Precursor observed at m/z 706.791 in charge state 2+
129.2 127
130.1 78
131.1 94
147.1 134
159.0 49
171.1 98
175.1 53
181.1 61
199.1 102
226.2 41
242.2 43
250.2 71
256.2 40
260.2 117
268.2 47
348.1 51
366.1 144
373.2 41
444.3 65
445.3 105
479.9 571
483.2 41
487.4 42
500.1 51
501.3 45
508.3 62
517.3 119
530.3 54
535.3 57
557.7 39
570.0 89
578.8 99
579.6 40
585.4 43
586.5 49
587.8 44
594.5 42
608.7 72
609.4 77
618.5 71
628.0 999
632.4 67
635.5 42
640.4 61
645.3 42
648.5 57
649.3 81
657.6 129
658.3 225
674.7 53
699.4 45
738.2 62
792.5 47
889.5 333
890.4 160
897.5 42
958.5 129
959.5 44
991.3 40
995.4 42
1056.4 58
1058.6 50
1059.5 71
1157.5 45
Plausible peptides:
#1 SAPTS(+79.97)PC(+57.02)DQEIK: 0.98
Mods: phosphorylation on S5 and carbamidomethylation on C7 | Explained intensity: 60% | Bond coverage: 9 of 11 | Taxon: Homo sapiens
Marked peaks:
y1-H2O: 129.2
a2: 131.1
y1: 147.1
b2: 159.0
y2-H2O: 242.2
b3: 256.2
y2: 260.2
y7²⁺: 445.3
y8-H3PO4²⁺: 479.9
y4: 517.3
y9-H3PO4²⁺: 530.3
y10-H3PO4²⁺: 578.8
y10²⁺: 628.0
y5: 632.4
precursor-H3PO4²⁺: 658.3
y6: 792.5
y7: 889.5
y7 13C: 890.4
y8-H3PO4: 958.5
y8-H3PO4 13C: 959.5
y8: 1056.4
y9-H3PO4: 1059.5
y9: 1157.5

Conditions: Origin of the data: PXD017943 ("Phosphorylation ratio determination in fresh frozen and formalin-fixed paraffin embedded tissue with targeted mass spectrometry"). This sample is of Homo sapiens origin. The sample: material: fresh frozen brain tissue; clinical group: normal brain. Which instrument? Orbitrap Fusion Lumos. MS2 resolution: low (0.5 m/z tolerance).